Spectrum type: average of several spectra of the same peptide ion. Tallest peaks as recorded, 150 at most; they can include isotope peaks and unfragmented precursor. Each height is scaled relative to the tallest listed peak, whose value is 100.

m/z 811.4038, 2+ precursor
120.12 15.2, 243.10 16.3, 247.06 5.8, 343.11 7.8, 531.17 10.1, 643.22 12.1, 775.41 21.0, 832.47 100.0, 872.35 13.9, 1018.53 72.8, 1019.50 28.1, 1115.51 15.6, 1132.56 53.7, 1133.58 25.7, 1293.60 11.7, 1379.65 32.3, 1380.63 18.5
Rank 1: EISC(+57.02)NGEGALFVVAR 90%
PTMs: carbamidomethylation on C4
Calculated mass: 1620.7930 Da
Bonds covered: 5 of 14
Peak labels:
imm. F	120.12
b2	243.10
b6-H2O	643.22
y7	775.41
y8	832.47
y10	1018.53
y10 M+1	1019.50
y11-NH3	1115.51
y11	1132.56
y11 M+1	1133.58
y13	1379.65
y13 M+1	1380.63

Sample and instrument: The biological source of the sample is Zea mays. The fragments were produced by HCD. Fragment tolerance: 0.5 m/z.